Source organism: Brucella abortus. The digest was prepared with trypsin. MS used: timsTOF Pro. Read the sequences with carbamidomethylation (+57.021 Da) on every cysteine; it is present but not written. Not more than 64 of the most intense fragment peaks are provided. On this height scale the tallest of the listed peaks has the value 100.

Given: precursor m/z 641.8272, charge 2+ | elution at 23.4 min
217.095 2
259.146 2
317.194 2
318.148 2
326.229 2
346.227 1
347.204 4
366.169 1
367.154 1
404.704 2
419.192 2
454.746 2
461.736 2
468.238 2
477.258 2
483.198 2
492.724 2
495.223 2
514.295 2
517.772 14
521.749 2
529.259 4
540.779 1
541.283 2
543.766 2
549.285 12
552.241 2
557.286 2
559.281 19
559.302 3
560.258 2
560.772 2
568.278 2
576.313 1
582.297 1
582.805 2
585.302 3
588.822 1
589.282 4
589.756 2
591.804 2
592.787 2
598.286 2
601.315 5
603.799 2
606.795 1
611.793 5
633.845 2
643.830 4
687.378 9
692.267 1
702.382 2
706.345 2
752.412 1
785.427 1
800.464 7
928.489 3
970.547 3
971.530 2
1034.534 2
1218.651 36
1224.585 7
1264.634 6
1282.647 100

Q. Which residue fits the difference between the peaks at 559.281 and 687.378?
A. The two peaks differ by 128.097; this matches lysine (K), residue mass 128.095.

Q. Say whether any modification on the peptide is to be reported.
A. Yes, record oxidation on M4.

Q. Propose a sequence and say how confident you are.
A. TFSM(+15.99)IKPDATR [99%]

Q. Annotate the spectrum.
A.
1282.647	precursor
559.281	y5
517.772	y9^2
687.378	y6
800.464	y7
347.204	y3
483.198	b4
541.283	y5-H2O
318.148	b3-H2O
419.192	b4-CH4SO
1034.534	y9
582.297	y10-H2O^2

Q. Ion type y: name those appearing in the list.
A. y3, y5, y6, y7 and y9.

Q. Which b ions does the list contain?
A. b4.